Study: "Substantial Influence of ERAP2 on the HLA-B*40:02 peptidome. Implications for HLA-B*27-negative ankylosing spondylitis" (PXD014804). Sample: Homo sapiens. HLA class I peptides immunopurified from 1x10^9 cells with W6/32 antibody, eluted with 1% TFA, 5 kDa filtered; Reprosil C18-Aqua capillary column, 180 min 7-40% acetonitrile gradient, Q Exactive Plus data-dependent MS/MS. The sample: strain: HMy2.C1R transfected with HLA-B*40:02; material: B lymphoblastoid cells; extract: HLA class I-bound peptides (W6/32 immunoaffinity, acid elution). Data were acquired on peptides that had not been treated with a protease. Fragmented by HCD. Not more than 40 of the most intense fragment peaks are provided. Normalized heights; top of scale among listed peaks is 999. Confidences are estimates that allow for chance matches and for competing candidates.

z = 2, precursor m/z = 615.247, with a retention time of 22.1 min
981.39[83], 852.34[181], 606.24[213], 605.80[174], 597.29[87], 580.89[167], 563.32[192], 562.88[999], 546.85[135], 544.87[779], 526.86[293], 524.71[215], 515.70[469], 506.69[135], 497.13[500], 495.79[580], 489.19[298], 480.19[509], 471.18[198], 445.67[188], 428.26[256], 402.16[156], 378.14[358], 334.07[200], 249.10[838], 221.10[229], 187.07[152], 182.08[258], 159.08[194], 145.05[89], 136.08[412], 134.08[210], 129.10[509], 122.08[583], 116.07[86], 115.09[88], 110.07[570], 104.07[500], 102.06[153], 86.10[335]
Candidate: (-17.03)-QHESGSGHSSAY
Probability correct: 0.99
Share of listed intensity explained: 41%
Bonds covered: 6 of 11
Protein: Hornerin (HRNR, Q86YZ3)
Peak labels:
* 102.06 = imm. E
* 110.07 = imm. H
* 136.08 = imm. Y
* 182.08 = y1
* 221.10 = a2
* 249.10 = b2
* 378.14 = b3
* 402.16 = b8(2+)
* 445.67 = b9(2+)
* 480.19 = b10-18(2+)
* 489.19 = b10(2+)
* 515.70 = b11-18(2+)
* 524.71 = b11(2+)
* 606.24 = parent-18(2+)
* 852.34 = y9
* 981.39 = y10